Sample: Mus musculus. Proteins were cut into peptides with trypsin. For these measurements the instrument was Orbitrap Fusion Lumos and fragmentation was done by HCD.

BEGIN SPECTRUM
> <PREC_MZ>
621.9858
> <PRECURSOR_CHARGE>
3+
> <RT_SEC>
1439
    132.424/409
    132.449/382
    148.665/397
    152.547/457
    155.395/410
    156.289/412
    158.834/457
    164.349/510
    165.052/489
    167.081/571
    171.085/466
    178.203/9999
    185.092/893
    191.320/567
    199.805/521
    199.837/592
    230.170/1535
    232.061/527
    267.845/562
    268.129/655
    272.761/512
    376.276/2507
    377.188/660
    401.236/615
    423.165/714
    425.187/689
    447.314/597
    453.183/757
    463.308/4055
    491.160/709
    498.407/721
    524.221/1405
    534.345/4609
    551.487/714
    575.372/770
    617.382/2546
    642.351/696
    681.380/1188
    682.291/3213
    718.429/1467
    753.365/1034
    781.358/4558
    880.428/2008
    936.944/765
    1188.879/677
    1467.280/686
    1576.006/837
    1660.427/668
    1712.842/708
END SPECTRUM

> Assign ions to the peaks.
y1 +K[+229.1629] at 376.276, y2 +S at 463.308, y3 +A at 534.345, y4 +M[+15.9949] at 681.380, b4 at 453.183, b5 +A at 524.221, b7 +SA at 682.291, b8 +V at 781.358, b9 +V at 880.428, y4-CH4SO at 617.382, y5-CH4SO at 718.429, a4 at 425.187, a8 at 753.365, tag ion at 230.170

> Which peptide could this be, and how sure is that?
SNNHASAVVTTTM[+15.9949]ASK[+229.1629]
Conf.: very high
Lower-ranked matches: none found

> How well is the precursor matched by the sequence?
From the calculated m/z, 621.9859, an error of -0.2 ppm follows.

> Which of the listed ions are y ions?
y1, y2, y3 and y4.